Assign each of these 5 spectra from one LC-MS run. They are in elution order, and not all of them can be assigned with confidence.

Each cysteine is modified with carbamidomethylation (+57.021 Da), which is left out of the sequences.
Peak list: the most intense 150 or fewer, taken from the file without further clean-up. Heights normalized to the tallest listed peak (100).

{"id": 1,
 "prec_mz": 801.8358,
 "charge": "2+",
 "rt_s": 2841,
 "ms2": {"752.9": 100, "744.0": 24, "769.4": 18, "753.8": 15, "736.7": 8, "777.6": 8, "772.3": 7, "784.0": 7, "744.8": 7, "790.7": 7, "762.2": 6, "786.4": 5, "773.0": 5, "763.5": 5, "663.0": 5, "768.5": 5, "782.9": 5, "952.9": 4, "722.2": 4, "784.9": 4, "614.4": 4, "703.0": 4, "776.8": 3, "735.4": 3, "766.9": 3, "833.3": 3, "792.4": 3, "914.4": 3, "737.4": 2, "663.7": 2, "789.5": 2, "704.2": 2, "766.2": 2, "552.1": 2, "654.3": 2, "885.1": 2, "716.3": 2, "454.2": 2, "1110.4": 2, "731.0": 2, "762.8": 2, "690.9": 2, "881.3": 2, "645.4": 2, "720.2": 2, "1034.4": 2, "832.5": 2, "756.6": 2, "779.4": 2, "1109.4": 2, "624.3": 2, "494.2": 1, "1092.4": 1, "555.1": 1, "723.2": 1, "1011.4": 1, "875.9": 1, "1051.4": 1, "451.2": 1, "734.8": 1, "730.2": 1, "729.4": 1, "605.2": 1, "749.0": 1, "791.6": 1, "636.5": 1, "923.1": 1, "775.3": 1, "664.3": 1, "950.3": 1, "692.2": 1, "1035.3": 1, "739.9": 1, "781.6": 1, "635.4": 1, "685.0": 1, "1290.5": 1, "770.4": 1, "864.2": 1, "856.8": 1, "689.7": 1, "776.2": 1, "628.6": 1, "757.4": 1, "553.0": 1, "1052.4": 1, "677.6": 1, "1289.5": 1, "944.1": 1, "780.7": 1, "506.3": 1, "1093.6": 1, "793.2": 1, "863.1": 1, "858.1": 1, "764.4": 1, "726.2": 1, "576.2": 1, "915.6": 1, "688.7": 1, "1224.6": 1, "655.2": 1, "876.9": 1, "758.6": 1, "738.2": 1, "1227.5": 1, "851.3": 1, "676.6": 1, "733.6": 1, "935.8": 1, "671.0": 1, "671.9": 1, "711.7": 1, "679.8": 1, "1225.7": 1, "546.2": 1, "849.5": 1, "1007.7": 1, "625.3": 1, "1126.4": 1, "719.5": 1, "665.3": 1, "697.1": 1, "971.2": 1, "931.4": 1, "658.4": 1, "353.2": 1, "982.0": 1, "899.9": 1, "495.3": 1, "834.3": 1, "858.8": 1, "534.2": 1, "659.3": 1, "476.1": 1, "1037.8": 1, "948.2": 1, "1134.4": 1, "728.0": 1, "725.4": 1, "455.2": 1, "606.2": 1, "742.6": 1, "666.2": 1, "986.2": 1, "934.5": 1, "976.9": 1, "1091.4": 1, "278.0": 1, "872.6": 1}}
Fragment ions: y4+ 552.1, y4+ isotope 553.0, y11-H3PO4++ 614.4, y6+ 722.2, y6+ isotope 723.2, b6-H2O+ 735.4, parent-H3PO4++ 752.9, y7-NH3+ 833.3, y7-NH3+ isotope 834.3
Sequence: YNTDCVQGLTHS(+79.97)K
Estimated probability: 0.90
Also possible: YNTDCVQGLT(+79.97)HSK (confidence 0.10)
The fragments leave the site open.
Matched intensity: 30%; Backbone bonds with an ion: 2 of 12; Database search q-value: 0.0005

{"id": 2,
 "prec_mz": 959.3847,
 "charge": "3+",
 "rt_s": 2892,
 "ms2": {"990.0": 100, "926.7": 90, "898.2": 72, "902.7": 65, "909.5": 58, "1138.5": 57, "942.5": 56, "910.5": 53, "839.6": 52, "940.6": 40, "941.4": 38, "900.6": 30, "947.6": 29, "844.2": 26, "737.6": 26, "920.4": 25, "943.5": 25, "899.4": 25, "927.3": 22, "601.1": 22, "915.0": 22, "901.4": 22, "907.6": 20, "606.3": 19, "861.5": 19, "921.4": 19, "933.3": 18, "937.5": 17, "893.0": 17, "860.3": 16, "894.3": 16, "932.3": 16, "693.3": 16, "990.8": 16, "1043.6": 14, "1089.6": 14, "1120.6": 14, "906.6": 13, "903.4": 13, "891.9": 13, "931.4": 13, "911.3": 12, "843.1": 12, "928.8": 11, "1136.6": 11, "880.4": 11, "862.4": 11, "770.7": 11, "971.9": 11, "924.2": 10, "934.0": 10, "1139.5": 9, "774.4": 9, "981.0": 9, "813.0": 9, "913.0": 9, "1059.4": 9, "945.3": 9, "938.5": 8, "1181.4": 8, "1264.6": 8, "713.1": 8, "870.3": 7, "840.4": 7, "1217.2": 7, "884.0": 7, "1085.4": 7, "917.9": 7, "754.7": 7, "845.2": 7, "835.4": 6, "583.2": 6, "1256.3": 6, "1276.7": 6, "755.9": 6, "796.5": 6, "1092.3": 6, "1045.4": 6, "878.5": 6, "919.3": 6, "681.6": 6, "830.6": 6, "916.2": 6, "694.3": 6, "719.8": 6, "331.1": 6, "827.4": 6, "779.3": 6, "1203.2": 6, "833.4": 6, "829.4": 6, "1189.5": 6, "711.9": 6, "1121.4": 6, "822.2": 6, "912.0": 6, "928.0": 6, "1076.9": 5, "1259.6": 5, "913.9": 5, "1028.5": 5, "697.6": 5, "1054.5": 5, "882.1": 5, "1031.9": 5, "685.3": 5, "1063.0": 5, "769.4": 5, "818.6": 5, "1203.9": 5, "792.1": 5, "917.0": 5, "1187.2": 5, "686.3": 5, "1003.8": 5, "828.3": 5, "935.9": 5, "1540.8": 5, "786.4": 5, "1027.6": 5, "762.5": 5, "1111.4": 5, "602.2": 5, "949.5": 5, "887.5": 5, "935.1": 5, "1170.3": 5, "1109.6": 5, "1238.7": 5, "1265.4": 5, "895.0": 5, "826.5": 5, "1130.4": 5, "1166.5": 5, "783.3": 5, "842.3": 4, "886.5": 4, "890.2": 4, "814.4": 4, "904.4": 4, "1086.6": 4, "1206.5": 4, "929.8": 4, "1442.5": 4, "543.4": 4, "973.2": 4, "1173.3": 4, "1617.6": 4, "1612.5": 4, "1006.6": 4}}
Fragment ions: y3+ 331.1, b6-H2O+ 583.2, b6+ 601.1, b6+ isotope 602.2, y6+ 606.3, y7+ 693.3, y7+ isotope 694.3, y9-H3PO4+ 833.4, b18-H3PO4++ 860.3, b9-H2O+ 880.4, b9+ or y18++ 898.2, b18-H2O++ 900.6, b18++ 909.5, b20-H3PO4++ 924.2, parent-H3PO4+++ 926.7, b19-H2O++ 928.8, y9+ 931.4, y20-H2O++ 981.0, y20++ 990.0, b22-H3PO4++ 1043.6, y11+ 1059.4, y23-H3PO4++ or y22++ 1089.6, y23++ 1138.5, y13+ 1259.6, b16+ 1617.6
Sequence: EAAEAEPAEPSS(+79.97)PAAEAEGAS(+79.97)ASSTSSPK
Estimated probability: 0.60
Also possible: EAAEAEPAEPS(+79.97)SPAAEAEGAS(+79.97)ASSTSSPK (confidence 0.25)
The fragments leave the site open.

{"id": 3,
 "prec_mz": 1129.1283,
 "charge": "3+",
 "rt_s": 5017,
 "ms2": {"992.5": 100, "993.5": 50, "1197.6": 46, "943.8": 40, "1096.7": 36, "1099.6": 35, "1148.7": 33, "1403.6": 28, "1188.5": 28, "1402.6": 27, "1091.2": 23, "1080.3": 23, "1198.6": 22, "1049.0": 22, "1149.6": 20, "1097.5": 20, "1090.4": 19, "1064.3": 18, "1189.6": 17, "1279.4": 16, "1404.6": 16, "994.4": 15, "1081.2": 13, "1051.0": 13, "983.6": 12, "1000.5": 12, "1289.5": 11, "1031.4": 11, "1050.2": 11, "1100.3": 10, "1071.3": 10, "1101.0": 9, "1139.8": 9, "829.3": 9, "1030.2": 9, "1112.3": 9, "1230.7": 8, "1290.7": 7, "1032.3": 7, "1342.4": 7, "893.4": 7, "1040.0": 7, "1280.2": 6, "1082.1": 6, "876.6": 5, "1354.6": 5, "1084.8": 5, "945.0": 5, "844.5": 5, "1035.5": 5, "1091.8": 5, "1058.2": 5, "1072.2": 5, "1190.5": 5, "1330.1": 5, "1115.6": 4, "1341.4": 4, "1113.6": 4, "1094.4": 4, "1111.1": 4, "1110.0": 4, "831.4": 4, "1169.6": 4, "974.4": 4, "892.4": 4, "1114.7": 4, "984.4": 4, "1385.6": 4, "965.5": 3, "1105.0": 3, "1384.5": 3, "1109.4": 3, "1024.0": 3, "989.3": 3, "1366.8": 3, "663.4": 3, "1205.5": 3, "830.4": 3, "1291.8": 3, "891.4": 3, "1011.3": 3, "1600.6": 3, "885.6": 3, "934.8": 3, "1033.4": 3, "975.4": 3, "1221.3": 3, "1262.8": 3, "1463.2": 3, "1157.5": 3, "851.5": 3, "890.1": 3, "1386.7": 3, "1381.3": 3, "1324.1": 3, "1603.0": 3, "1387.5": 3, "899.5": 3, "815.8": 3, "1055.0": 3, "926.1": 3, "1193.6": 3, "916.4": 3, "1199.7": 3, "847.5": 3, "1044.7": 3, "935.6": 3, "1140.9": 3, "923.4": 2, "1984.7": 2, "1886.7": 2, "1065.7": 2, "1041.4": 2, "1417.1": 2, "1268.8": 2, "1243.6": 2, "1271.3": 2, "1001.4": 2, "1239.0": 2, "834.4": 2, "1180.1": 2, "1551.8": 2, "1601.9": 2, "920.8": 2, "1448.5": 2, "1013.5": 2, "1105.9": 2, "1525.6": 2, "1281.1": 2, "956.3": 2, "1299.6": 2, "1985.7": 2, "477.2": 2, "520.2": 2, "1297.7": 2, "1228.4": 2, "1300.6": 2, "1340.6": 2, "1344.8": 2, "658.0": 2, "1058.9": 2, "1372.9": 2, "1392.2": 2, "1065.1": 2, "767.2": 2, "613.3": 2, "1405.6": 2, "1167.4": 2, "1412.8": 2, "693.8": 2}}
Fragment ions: y9+ 663.4, b6+ 829.3, b6+ isotope 830.4, y12+ 834.4, y13+ 891.4, b16-H3PO4++ 892.4, y23++ 893.4, y24++ 943.8, b7-H2O+ 974.4, y25-H2O++ 983.6, y25++ or b7+ 992.5, y26++ 1049.0, y27-H2O++ 1090.4, parent-H3PO4+++ 1096.7, y27++ 1099.6, b22-H3PO4++ 1115.6, y28-H2O++ 1139.8, y28++ or y29-H3PO4++ 1148.7, b9+ 1188.5, b9+ isotope 1189.6, y29++ 1197.6, y17-H3PO4+ 1205.5, y30++ 1279.4, b10+ 1289.5, b10+ isotope 1290.7, b11+ 1402.6, b11+ isotope 1403.6, y24+ 1886.7
Sequence: HFTEQWYPVTLPTGS(+79.97)GGSGGMGS(+79.97)GGGGGSGGGSGGK
Estimated probability: 0.45
Also possible: HFTEQWYPVTLPTGSGGS(+79.97)GGMGS(+79.97)GGGGGSGGGSGGK (confidence 0.10); HFTEQWYPVTLPTGS(+79.97)GGSGGMGSGGGGGSGGGS(+79.97)GGK (confidence 0.10); HFTEQWYPVTLPTGS(+79.97)GGS(+79.97)GGMGSGGGGGSGGGSGGK (confidence 0.10)
The fragments leave the site open.

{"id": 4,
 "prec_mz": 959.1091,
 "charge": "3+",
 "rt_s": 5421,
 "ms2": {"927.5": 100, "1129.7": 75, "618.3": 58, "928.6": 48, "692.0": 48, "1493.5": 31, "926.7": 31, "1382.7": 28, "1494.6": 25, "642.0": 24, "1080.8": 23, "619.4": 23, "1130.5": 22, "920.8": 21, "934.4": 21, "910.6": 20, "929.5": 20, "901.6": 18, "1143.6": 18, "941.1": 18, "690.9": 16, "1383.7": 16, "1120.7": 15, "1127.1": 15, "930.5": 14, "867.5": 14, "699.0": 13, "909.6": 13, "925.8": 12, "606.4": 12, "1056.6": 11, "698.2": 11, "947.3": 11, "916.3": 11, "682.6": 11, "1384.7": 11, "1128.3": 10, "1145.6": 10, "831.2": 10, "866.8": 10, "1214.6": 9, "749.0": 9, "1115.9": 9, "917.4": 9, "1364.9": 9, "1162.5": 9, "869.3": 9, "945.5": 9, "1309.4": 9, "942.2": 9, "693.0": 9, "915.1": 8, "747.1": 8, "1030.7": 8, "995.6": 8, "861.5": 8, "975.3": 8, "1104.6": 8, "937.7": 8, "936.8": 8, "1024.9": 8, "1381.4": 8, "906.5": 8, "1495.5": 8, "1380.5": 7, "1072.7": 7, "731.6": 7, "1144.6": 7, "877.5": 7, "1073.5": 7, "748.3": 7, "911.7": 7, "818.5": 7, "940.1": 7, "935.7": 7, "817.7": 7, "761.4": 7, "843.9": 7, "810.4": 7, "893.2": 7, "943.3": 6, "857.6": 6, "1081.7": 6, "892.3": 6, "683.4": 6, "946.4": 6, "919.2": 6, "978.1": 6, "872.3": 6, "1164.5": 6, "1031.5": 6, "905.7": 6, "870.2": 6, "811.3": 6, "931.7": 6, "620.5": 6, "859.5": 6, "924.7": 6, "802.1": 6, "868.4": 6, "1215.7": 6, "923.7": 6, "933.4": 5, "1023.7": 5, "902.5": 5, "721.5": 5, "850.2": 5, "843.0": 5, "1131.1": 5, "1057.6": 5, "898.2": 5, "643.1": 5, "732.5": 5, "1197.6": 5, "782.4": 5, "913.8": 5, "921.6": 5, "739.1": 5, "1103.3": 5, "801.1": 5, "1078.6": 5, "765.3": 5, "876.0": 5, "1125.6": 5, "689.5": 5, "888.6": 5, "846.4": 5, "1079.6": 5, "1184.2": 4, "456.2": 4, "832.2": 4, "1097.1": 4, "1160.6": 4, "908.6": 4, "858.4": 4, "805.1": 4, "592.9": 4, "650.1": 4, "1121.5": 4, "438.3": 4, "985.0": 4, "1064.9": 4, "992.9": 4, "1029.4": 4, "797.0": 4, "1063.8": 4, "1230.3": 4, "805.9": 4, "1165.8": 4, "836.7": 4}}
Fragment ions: b11-H3PO4++ 606.4, y6+ 618.3, y6+ isotope 619.4, b12-H3PO4++ 642.0, b12++ 690.9, y14++ 692.0, b14-H3PO4++ or b13++ 747.1, b15-H3PO4++ 782.4, b17-H3PO4++ 861.5, b16++ 866.8, b17-H2O++ 901.6, b17++ 910.6, parent-H3PO4+++ 926.7, y9+ 927.5, y9+ isotope 928.6, y10+ 1056.6, y10+ isotope 1057.6, b21-H3PO4++ 1080.8, b21-H2O++ 1120.7, b21++ 1129.7, y11+ 1143.6, y11+ isotope 1144.6, b10+ 1162.5, y12+ 1214.6, y12+ isotope 1215.7, b11+ 1309.4, b12+ 1380.5, b12+ isotope 1381.4, y14+ 1382.7, y14+ isotope 1383.7, b13+ 1493.5, b13+ isotope 1494.6
Sequence: RGSGS(+79.97)VDET(+79.97)LFALPAASEPVIPSSAEK
Estimated probability: 0.35
Also possible: RGS(+79.97)GSVDET(+79.97)LFALPAASEPVIPSSAEK (confidence 0.35); RGS(+79.97)GS(+79.97)VDETLFALPAASEPVIPSSAEK (confidence 0.25)
The fragments leave the site open.

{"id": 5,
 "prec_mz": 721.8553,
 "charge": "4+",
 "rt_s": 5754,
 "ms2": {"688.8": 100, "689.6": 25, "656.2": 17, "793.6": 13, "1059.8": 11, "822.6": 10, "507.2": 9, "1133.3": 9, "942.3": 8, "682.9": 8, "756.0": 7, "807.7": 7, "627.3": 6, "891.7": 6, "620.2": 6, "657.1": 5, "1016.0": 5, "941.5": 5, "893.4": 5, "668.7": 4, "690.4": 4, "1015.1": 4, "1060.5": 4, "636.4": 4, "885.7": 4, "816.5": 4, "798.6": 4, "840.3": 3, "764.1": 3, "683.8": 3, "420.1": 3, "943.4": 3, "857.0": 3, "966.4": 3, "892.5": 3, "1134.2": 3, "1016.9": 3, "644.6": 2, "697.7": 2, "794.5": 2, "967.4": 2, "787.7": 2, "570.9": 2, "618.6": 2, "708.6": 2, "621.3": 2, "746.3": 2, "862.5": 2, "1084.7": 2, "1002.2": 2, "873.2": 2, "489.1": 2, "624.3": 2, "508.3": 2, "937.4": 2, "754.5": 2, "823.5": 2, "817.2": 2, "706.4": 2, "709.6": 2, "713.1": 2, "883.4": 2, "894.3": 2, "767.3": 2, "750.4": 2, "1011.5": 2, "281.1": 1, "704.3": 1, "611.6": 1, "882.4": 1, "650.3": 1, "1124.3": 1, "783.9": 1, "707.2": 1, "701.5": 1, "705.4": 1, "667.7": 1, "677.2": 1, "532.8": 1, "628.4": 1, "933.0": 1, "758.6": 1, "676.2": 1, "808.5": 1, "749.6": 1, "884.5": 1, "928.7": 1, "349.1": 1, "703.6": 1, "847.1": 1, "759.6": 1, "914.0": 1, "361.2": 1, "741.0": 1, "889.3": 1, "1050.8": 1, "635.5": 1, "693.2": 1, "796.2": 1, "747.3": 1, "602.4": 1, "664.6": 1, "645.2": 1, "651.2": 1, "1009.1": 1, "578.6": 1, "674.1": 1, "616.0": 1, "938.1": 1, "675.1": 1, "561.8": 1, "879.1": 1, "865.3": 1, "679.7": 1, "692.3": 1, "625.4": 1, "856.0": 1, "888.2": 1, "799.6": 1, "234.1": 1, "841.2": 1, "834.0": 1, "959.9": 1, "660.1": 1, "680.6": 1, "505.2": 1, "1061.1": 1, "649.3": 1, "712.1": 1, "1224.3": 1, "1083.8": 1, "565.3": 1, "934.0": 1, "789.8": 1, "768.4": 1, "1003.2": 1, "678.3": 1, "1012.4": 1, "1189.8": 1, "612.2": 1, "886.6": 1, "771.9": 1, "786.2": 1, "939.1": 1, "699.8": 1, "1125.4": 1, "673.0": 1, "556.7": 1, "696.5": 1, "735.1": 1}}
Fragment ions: y4+ 420.1, y5+ 507.2, y5+ isotope 508.3, b10++ 570.9, y6+ 620.2, y6+ isotope 621.3, y11++ 636.4, b12++ 656.2, b6+ 746.3, b6+ isotope 747.3, b14++ 764.1, b19++ 1059.8, b20++ 1133.3
Sequence: VLS(+79.97)PLRSPPLLGSESPYEDFLSADSK
Estimated probability: 0.60
Also possible: VLSPLRS(+79.97)PPLLGSESPYEDFLSADSK (confidence 0.35)
The fragments leave the site open.

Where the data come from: The sample comes from Mus musculus. Experimental condition: material: hippocampus; time: 9 months of age; extract: TiO2-enriched phosphopeptides. The protein sample was treated with trypsin for digestion. The instrument was LTQ Orbitrap Elite, and the fragmentation method was CID. Fragment m/z values are accurate only to about 0.5.